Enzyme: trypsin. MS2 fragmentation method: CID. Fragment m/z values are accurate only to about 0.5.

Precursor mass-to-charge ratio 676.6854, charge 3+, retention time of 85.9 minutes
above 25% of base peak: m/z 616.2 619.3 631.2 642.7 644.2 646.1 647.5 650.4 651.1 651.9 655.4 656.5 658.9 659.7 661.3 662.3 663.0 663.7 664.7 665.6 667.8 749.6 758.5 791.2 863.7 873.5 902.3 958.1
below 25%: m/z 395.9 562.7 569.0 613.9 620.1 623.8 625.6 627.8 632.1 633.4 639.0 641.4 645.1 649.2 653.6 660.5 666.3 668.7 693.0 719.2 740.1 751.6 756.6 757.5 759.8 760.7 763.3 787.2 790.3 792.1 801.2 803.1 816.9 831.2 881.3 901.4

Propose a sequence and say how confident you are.
[Gln->pyro-Glu]-QIGNRDTLWGLFNNLQR 0.99

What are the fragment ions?
y10²⁺ at 631.2, b11²⁺ at 619.3, b15²⁺ at 863.7, y5 at 644.2, y15²⁺ at 902.3, y6 at 791.2, b6-H2O at 649.2, b10²⁺ at 562.7, y6 13C at 792.1, y5 13C at 645.1, b8 at 881.3, y13²⁺ at 816.9, b12²⁺ at 693.0